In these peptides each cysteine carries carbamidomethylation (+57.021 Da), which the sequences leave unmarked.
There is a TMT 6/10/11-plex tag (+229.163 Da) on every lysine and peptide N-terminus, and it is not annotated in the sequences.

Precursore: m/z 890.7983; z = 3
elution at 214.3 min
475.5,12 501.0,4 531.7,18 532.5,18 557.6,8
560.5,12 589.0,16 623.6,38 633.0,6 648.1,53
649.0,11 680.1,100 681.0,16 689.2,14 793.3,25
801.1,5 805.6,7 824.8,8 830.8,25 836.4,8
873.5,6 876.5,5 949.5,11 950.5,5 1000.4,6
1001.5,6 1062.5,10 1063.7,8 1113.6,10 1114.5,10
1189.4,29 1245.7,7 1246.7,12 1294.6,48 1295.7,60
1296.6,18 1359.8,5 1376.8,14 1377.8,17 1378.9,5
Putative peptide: ENSIYLIGGSIPEEDDGKLY (highly likely, 90%)
Molecular formula: C114[13C]8H190N24[15N]2O40 | Share of listed intensity explained: 52% | Backbone bonds with an ion: 5 of 19 | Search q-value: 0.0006 | Protein match: Omega-amidase NIT2 (Nit2, Q497B0) | Species: Rattus norvegicus | Neutral mass: 2669.373 Da
Peak labels:
ion	m/z
y9	1294.6
y9²⁺	648.1
b5	836.4
b6 +L	949.5
b6²⁺	475.5
b7 +I	1062.5
b9²⁺ +GG	589.0
b11 +SI	1376.8
b11²⁺	689.2
b10-NH3	1246.7
b10-H2O²⁺	623.6
b11-NH3	1359.8
b11-H2O²⁺	680.1
b3 or b8²⁺	560.5
b6 iso1	950.5
b7 iso1	1063.7

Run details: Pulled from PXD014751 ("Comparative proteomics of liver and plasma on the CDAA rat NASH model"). The analysed material came from Rattus norvegicus. The sample: strain: Han Wistar (RjHan:WI); time: 12 weeks on diet; diet: CDAA and CSAA animals mixed in one TMT plex. For digestion, trypsin was used. Instrument: Orbitrap Fusion Lumos; fragmentation: CID. Fragment masses are of low resolution, good to about 0.5 m/z.